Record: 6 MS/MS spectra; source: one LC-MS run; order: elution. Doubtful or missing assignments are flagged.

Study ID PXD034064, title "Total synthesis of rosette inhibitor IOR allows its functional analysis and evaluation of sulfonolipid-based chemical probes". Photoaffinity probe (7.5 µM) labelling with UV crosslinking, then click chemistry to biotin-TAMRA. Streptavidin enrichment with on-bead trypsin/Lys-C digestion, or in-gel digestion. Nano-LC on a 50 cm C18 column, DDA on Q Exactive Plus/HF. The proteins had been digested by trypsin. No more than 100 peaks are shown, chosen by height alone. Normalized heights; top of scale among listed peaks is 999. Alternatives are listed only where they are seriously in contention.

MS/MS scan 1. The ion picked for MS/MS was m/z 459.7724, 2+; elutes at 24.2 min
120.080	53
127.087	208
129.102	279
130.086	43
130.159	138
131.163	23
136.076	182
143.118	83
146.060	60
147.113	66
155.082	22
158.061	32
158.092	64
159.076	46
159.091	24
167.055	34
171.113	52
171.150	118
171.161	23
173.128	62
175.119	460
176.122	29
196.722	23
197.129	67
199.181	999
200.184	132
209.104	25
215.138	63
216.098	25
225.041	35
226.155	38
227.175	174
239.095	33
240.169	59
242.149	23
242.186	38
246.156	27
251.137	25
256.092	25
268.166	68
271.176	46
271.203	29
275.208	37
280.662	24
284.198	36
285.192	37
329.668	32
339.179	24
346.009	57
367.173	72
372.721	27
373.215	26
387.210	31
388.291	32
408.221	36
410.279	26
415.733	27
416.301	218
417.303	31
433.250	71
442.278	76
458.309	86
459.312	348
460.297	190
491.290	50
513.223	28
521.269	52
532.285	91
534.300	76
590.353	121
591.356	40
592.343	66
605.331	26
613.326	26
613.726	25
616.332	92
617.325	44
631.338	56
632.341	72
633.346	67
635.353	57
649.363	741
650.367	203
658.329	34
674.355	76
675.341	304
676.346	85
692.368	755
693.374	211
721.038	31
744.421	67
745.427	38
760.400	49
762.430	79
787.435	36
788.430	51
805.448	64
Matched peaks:
mz,ion
175.119,y(1)
442.278,y(4)
605.331,y(5)
692.368,y(6)
805.448,y(7)
227.175,b(2)
590.353,b(5)
744.421,b(7)
158.092,y(1)-NH3
674.355,y(6)-H2O
675.341,y(6)-NH3
787.435,y(7)-H2O
788.430,y(7)-NH3
199.181,a(2)
127.087,int(GP-CO)
143.118,int(IG-CO)
155.082,int(GP)
171.113,int(IG)
268.166,int(IGP)
136.076,imm. Y
176.122,y(1) iso1
200.184,a(2) iso1
591.356,b(5) iso1
676.346,y(6)-NH3 iso1
693.374,y(6) iso1
745.427,b(7) iso1
Candidate: ILSYIGPR (75%); else something unlisted (25%)

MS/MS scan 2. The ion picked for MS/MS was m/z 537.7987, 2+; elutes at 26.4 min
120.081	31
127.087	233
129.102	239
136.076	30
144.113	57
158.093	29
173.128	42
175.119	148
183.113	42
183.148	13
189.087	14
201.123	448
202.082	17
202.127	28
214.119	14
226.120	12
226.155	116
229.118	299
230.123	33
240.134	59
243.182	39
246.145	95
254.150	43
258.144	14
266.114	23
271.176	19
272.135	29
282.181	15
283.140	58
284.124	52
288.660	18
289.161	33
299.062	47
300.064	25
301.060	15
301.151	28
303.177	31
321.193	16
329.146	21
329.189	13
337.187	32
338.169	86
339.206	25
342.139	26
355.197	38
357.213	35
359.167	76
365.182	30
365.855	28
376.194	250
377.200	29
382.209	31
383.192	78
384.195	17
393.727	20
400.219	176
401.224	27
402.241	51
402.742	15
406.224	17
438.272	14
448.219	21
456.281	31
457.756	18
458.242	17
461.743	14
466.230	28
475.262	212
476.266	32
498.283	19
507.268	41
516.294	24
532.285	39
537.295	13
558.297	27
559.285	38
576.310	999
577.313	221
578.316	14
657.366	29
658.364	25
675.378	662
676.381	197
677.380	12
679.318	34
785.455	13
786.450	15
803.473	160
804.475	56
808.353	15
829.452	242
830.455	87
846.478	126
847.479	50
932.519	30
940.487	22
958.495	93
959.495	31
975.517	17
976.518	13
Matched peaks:
mz,ion
175.119,y(1)
289.161,y(2)
376.194,y(3)
576.310,y(5)
288.660,y(5)++
675.378,y(6)
400.219,b(4)
393.727,b(8)++
158.093,y(1)-NH3
272.135,y(2)-NH3
359.167,y(3)-NH3
558.297,y(5)-H2O
559.285,y(5)-NH3
657.366,y(6)-H2O
382.209,b(4)-H2O
383.192,b(4)-NH3
173.128,int(LS-CO)
183.113,int(LS-H2O)
201.123,int(LS)
202.082,int(SN)
240.134,int(SAV-H2O)
258.144,int(SAV)
202.127,int(LS) iso1
377.200,y(3) iso1
384.195,b(4)-NH3 iso1
401.224,b(4) iso1
577.313,y(5) iso1
578.316,y(5) iso2
658.364,y(6)-H2O iso1
676.381,y(6) iso1
677.380,y(6) iso2
Candidate: K[Acetyl]ASAVLSSNR (70%); else [Acetyl]-KASAVLSSNR (15%); else something unlisted (15%)

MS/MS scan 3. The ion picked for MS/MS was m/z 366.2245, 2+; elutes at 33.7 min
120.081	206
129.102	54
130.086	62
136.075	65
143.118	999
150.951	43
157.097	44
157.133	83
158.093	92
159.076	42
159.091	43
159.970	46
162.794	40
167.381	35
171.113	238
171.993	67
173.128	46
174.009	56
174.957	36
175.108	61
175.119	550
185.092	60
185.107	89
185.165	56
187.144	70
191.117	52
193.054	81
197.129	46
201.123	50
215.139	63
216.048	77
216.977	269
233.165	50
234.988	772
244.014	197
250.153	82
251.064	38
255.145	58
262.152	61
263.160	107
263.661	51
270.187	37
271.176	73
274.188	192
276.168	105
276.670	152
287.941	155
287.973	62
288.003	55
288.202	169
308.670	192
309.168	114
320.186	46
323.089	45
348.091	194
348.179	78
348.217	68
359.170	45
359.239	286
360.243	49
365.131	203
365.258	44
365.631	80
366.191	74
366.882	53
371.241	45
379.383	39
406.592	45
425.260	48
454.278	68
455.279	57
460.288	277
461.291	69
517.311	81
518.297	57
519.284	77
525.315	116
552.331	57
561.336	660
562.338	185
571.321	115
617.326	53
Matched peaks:
mz,ion
175.119,y(1)
288.202,y(2)
359.239,y(3)
460.288,y(4)
561.336,y(5)
171.113,b(2)
158.093,y(1)-NH3
271.176,y(2)-NH3
143.118,a(2)
360.243,y(3) iso1
461.291,y(4) iso1
562.338,y(5) iso1
Candidate: GLTTALR (85%); else something unlisted (15%)
Bond coverage: 5 of 6; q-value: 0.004

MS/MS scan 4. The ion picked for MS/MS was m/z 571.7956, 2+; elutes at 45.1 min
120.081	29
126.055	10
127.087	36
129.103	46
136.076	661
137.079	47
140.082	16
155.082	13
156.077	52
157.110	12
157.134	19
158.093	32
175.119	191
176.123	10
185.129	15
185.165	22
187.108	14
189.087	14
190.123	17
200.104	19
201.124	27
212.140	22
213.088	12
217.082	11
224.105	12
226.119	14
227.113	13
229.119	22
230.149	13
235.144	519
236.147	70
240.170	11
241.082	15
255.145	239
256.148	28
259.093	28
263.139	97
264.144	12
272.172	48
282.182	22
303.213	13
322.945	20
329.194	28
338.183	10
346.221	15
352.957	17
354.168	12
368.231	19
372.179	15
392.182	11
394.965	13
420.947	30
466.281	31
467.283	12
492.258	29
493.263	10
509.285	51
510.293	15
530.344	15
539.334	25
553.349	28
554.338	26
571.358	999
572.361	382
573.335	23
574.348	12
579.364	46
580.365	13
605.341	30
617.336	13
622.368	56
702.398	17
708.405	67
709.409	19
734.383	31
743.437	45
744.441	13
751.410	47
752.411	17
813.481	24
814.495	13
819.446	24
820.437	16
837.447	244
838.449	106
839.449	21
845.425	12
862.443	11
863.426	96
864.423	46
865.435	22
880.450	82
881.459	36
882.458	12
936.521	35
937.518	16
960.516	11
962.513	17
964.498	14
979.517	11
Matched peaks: nothing assigned
Candidate: no confident match

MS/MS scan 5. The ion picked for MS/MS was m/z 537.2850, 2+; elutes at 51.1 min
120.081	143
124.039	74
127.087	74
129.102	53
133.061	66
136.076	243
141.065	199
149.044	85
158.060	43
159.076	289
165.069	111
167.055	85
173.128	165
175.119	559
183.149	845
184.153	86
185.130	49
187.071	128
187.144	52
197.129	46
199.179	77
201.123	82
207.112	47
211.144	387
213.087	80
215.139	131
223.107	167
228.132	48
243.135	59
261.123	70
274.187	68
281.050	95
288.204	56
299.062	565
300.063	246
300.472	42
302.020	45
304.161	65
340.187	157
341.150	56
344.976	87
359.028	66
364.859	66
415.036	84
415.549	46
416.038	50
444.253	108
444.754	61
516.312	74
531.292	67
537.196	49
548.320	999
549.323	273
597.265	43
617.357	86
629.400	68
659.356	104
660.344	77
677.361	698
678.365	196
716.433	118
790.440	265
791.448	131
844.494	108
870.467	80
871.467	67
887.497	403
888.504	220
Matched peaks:
mz,ion
175.119,y(1)
288.204,y(2)
548.320,y(4)
677.361,y(5)
790.440,y(6)
887.497,y(7)
444.253,y(7)++
187.071,b(2)
531.292,y(4)-NH3
659.356,y(5)-H2O
870.467,y(7)-NH3
159.076,a(2)
183.149,int(PI-CO)
211.144,int(PI)
215.139,int(IE-CO)
243.135,int(IE)
261.123,int(PY)
340.187,int(EPI)
136.076,imm. Y
184.153,int(PI-CO) iso1
444.754,y(7)++ iso1
549.323,y(4) iso1
678.365,y(5) iso1
791.448,y(6) iso1
871.467,y(7)-NH3 iso1
888.504,y(7) iso1
Candidate: GEPIEPYLR (98%)
Bond coverage: 6 of 8; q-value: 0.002

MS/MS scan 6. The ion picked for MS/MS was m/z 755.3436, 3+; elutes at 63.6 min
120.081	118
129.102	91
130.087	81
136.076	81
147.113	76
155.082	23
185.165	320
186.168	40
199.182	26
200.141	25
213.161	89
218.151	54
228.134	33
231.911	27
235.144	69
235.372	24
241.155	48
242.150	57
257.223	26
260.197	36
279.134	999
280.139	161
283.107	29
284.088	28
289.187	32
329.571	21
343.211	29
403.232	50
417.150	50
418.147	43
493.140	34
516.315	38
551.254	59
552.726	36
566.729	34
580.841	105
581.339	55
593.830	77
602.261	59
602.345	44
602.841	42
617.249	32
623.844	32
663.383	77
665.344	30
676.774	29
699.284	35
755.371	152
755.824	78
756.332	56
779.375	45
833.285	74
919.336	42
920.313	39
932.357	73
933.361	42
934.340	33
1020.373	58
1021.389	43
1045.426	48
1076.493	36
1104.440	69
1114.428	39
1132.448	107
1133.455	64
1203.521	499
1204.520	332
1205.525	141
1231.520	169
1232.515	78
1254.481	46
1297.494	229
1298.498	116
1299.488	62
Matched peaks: nothing assigned
Candidate: unknown